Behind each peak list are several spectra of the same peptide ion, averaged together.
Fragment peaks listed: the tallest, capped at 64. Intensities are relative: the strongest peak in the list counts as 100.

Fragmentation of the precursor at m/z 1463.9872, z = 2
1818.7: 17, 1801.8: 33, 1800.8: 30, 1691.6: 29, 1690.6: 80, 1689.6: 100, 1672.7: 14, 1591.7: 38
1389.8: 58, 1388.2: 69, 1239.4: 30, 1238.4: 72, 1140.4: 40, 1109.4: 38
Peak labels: y15 at 1689.6; y16 +E at 1818.7; b10 at 1109.4; b11 +E at 1238.4; y15-H3PO4 at 1591.7; y15-NH3 at 1672.7; y16-H2O at 1800.8; b11-H3PO4 at 1140.4; b11 13C at 1239.4; y15 13C at 1690.6; y16-H2O 13C at 1801.8
Potential peptides:
* [Dimethyl]-DAPAES[Phospho]DAEDEPEDDEGGDDSDSES[Phospho]K[Dimethyl], unlikely
* [Dimethyl]-DAPAES[Phospho]DAEDEPEDDEGGDDSDS[Phospho]ESK[Dimethyl], unlikely
* [Dimethyl]-DAPAES[Phospho]DAEDEPEDDEGGDDS[Phospho]DSESK[Dimethyl], unlikely

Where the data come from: The sample originates from Arabidopsis thaliana. The peptide ions were fragmented by CID. Fragment m/z values are accurate only to about 0.5.